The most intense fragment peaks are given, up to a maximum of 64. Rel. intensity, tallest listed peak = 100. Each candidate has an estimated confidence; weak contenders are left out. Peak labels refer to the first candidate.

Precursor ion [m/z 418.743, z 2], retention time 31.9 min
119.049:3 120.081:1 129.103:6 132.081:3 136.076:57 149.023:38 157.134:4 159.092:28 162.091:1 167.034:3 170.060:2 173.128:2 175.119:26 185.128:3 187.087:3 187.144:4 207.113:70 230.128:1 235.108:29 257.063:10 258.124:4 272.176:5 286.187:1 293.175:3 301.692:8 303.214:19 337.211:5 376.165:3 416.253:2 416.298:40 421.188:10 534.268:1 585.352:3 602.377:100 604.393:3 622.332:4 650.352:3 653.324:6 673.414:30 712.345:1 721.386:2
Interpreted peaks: 136.08 Y immonium | 159.09 W immonium | 175.12 y1 | 207.11 a2 | 230.13 int. AW-CO | 235.11 b2 | 258.12 int. AW | 286.19 y2-NH3 | 301.69 y4²⁺ | 303.21 y2 | 337.21 y5²⁺ | 416.30 y3 | 421.19 b3 | 534.27 b4 | 585.35 y4-NH3 | 602.38 y4 | 673.41 y5
Peptide: YAWIKR 98%
Modified residues: none
Chemical formula: C41H61N11O8
Calculated mass: 835.4705 Da
Intensity explained: 79%
Backbone bonds with an ion: 5 of 5
Order not shown by the fragments: none

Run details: Material from Homo sapiens was analysed. The protease here was trypsin. Tandem mass spectra were obtained by HCD.